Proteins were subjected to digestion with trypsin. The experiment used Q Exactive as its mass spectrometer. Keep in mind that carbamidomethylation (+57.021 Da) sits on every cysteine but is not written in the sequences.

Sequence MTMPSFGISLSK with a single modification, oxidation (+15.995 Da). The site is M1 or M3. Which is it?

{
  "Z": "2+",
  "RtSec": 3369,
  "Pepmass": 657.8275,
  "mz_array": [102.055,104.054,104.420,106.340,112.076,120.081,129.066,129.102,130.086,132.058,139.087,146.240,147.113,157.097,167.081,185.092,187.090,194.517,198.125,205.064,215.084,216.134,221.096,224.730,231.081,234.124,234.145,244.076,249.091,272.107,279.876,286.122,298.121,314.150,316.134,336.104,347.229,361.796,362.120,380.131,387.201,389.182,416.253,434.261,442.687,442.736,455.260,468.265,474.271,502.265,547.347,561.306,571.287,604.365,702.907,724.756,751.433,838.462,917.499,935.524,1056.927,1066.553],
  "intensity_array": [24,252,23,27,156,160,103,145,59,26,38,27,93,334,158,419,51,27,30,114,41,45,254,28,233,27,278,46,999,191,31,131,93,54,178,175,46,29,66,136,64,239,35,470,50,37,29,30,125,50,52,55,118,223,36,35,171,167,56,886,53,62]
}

Site = M1; peptide = M[Oxidation]TMPSFGISLSK. Putting the modification on M1 matches b2 at 249.091 and y10 at 1066.553; putting it on M3 does not.

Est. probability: 99%
Annotation: 249.091 = b2, 935.524 = y9, 434.261 = y4, 185.092 = b2-CH4SO, 234.145 = y2, 221.096 = a2, 104.054 = imm. M, 389.182 = int PSFG, 231.081 = b2-H2O, 604.365 = y6, 316.134 = b3-CH4SO, 751.433 = y7, 838.462 = y8, 120.081 = imm. F, 129.102 = y1-H2O, 380.131 = b3, 147.113 = y1, 362.120 = b3-H2O, 1066.553 = y10, 130.086 = y1-NH3, 917.499 = y9-H2O, 547.347 = y5, 502.265 = int PSFGI, 347.229 = y3, 216.134 = y2-H2O, 416.253 = y4-H2O, 468.265 = y9²⁺